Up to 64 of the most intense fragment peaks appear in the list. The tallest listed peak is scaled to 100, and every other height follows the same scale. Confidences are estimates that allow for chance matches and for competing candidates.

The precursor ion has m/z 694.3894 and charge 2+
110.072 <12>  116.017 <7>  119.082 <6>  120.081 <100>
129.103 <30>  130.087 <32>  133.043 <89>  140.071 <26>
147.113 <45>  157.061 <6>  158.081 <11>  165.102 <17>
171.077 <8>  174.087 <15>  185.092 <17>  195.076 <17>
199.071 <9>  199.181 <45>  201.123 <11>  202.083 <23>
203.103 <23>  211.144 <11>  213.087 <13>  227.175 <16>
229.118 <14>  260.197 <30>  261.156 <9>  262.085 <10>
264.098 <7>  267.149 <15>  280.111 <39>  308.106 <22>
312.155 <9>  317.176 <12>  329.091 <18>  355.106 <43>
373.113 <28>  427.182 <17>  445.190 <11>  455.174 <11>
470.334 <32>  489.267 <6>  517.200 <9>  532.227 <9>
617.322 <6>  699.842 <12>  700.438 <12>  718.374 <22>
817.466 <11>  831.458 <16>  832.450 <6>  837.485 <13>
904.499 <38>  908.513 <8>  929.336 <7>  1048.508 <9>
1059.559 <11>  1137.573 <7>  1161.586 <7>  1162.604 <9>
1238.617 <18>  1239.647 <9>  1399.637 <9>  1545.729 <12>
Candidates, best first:
* LILDNETIETVK (90%)
Elemental formula: C61H106N14O22; Precursor error: +2.6 ppm; Cleavages seen: 3 of 11; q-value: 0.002; Protein: Uncharacterized protein (TPE_2503, S5ZX02); Order not shown by the fragments: D4-V11
Fragment ions:
y1 147.113
y9 1048.508
y10 1161.586
b2 227.175
y1-H2O 129.103
y1-NH3 130.087
a2 199.181
Looks chimeric with: ESIDILTQEVNK (2+, m/z 694.86): y2 261.156, b4 445.190, y4 489.267, y5 617.322, y6 718.374, y7 831.458

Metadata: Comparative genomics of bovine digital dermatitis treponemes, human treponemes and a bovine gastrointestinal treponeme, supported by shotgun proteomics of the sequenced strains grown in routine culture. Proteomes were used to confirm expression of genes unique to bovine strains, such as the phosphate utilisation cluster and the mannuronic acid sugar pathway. Conditions of this sample: organism: Treponema pedis; material: cell pellet. Digested with trypsin. For these measurements the instrument was Q Exactive.